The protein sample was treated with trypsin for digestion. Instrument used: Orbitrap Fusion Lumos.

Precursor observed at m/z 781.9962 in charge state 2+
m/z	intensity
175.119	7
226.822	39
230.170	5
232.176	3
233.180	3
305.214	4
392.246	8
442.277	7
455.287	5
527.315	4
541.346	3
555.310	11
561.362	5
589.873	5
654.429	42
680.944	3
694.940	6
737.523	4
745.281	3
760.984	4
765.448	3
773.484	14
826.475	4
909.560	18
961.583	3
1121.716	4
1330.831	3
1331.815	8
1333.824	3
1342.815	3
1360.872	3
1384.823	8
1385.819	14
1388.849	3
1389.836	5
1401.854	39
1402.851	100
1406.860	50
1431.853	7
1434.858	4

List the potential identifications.
[+304.2071]-K[+304.2071]GDIVGPIR
Estimated probability: 0.99

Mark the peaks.
654.429 is y6; 909.560 is b3; 773.484 is precursor-NH3^2+; 442.277 is y4; 175.119 is y1; 694.940 is b8^2+; 561.362 is b5^2+; 589.873 is b6^2+; 737.523 is b1; 826.475 is y8; 305.214 is intact tag; 1121.716 is b5; 541.346 is y5

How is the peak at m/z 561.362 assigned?
The signal at m/z 561.362 corresponds to b5^2+, namely the first 5 residues (KGDIV), charge 2+.

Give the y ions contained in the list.
y1, y4, y5, y6 and y8.